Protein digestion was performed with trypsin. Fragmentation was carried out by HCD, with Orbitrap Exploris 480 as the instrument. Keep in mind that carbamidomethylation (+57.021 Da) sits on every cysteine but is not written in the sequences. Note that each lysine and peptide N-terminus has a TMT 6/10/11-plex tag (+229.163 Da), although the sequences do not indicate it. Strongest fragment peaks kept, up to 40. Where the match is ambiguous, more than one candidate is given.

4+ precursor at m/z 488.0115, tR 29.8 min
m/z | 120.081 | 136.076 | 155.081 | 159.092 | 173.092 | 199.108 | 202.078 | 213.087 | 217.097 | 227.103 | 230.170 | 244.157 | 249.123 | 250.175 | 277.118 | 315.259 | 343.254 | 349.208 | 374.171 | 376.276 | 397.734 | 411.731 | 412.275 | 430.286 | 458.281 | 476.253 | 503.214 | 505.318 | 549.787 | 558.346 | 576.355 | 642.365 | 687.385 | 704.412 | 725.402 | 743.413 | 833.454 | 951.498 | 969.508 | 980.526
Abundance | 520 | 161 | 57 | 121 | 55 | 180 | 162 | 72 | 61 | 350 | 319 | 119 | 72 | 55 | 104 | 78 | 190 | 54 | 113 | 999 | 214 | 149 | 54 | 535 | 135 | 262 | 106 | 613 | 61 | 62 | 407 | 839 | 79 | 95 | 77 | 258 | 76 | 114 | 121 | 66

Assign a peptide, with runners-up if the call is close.
ISPDTPEFEQAEK, secure

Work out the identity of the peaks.
120.08: immonium F | 199.11: TP internal | 213.09: PD internal | 227.10: PE internal | 230.17: whole tag | 244.16: y2-H2O++ | 249.12: EF-CO internal | 277.12: EF internal | 315.26: a1 | 343.25: b1 | 374.17: PEF internal | 376.28: y1 | 412.28: b2-H2O | 430.29: b2 | 503.21: PEFE internal | 505.32: y2 | 558.35: y3-H2O | 576.36: y3 | 642.37: b4 | 687.39: y4-NH3 | 704.41: y4 | 725.40: b5-H2O | 743.41: b5 | 833.45: y5 | 951.50: b7-H2O | 969.51: b7 | 980.53: y6